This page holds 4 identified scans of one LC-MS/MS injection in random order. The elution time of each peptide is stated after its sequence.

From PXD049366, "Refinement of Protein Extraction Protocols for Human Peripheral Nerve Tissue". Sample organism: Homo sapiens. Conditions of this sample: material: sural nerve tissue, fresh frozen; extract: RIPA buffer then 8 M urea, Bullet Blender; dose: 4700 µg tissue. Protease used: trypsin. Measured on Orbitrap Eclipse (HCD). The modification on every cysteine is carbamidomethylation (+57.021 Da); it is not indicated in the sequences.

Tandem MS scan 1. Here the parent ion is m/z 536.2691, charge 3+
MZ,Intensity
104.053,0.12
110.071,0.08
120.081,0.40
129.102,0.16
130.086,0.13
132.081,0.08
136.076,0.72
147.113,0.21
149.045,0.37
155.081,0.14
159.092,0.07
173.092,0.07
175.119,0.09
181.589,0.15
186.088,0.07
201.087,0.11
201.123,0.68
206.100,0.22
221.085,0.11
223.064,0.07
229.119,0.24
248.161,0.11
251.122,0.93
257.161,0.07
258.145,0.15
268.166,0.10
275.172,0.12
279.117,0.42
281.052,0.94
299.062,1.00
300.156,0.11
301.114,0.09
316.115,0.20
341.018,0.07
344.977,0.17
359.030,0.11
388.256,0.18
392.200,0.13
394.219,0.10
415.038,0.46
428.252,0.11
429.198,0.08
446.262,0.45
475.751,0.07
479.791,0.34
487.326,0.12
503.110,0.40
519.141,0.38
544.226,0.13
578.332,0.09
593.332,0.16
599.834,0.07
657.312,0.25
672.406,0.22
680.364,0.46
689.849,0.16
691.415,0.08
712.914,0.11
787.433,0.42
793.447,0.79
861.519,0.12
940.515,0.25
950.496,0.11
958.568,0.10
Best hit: DLAEDLYDGQVLQK [0.99]
Ion assignments:
  147.113 y1+
  275.172 y2+
  388.256 y3+
  487.326 y4+
  672.406 y6+
  787.433 y7+
  394.219 y7++
  950.496 y8+
  475.751 y8++
  689.849 y12++
  229.119 b2+
  300.156 b3+
  429.198 b4+
  544.226 b5+
  657.312 b6+
  129.102 y1-H2O+
  130.086 y1-NH3+
  257.161 y2-H2O+
  258.145 y2-NH3+
  201.123 a2+
  301.114 DGQ internal
  316.115 AED internal
  136.076 imm Y
Looks chimeric with: MFLSFPTTK (2+), giving y2+ 248.161, b2+ 279.117, b3+ 392.200, y4+ 446.262, y5+ 593.332, y6+ 680.364, y7+ 793.447, y8+ 940.515
tR = 104.2 min

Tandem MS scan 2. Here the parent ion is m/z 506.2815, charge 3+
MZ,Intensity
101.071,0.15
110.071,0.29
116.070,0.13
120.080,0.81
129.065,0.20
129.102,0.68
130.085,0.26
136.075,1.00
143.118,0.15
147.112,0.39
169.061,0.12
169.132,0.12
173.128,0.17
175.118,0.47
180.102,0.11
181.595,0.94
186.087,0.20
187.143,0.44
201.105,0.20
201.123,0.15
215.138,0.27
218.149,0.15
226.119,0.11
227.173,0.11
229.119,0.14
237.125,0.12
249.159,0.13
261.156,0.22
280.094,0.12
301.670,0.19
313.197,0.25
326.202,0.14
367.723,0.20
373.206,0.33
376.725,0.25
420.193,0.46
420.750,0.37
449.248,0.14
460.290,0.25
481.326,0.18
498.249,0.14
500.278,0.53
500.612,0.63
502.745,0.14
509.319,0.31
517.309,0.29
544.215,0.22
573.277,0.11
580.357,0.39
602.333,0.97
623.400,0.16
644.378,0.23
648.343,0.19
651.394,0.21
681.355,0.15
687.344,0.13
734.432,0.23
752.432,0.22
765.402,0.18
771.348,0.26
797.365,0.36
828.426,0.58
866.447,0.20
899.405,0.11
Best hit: RVGPVAATYPMLNK [0.99]
Ion assignments:
  147.112 y1+
  261.156 y2+
  602.333 y5+
  301.670 y5++
  765.402 y6+
  866.447 y7+
  313.197 b3+
  509.319 b5+
  580.357 b6+
  651.394 b7+
  326.202 b7++
  376.725 b8++
  129.102 y1-H2O+
  130.085 y1-NH3+
  120.080 b2-NH3++
  734.432 b8-H2O+
  367.723 b8-H2O++
  449.248 b9-H2O++
  481.326 a5+
  623.400 a7+
  500.278 parent-H2O+++
  136.075 imm Y
  500.612 parent-H2O+++ M+1
tR = 63.2 min

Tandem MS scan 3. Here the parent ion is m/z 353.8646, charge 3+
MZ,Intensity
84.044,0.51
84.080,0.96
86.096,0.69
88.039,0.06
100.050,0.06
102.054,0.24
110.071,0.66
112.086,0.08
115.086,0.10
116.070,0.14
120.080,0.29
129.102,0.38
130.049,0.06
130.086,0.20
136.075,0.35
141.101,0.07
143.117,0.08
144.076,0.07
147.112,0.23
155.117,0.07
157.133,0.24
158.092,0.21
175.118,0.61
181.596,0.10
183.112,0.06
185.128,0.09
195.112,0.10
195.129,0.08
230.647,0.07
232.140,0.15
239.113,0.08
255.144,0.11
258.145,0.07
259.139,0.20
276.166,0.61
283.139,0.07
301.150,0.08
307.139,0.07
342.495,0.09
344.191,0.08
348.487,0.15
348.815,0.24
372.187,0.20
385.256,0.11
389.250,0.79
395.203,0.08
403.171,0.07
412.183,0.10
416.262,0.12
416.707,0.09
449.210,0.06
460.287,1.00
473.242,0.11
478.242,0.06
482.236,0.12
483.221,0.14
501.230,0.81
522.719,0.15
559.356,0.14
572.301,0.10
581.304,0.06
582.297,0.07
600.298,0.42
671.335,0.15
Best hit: KGDAEVAITR [0.99]
Ion assignments:
  175.118 y1+
  276.166 y2+
  389.250 y3+
  195.129 y3++
  460.287 y4+
  230.647 y4++
  559.356 y5+
  301.150 b3+
  372.187 b4+
  501.230 b5+
  600.298 b6+
  671.335 b7+
  158.092 y1-NH3+
  259.139 y2-NH3+
  283.139 b3-H2O+
  483.221 b5-H2O+
  344.191 a4+
  572.301 a6+
  157.133 AI-CO internal
  185.128 AI internal
  84.044 imm E-H2O
  84.080 imm K-NH3
  86.096 imm L/I
  88.039 imm D
  102.054 imm E
  112.086 imm R-NH3
tR = 25.9 min

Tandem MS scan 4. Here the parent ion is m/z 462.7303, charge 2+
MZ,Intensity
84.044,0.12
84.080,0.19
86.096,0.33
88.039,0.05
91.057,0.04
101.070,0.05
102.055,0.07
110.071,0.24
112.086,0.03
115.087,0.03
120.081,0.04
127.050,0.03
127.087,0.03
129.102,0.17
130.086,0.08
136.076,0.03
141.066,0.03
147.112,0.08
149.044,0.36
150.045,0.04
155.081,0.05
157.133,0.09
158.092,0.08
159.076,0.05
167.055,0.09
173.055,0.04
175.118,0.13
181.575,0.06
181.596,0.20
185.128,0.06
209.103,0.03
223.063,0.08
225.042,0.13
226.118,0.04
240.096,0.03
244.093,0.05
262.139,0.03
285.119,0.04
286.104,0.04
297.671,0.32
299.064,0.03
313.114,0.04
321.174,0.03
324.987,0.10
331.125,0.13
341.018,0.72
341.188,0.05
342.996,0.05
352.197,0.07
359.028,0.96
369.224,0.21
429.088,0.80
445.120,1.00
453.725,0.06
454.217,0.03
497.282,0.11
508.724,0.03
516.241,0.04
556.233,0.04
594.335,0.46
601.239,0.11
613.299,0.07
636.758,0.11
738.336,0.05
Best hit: GDASPGAPPR [0.99]
Ion assignments:
  175.118 y1+
  369.224 y3+
  497.282 y5+
  594.335 y6+
  297.671 y6++
  341.188 y7++
  173.055 b2+
  244.093 b3+
  331.125 b4+
  556.233 b7+
  158.092 y1-NH3+
  352.197 y3-NH3+
  313.114 b4-H2O+
  453.725 parent-H2O++
  454.217 parent-NH3++
  226.118 PGA internal
  88.039 imm D
  112.086 imm R-NH3
tR = 21.7 min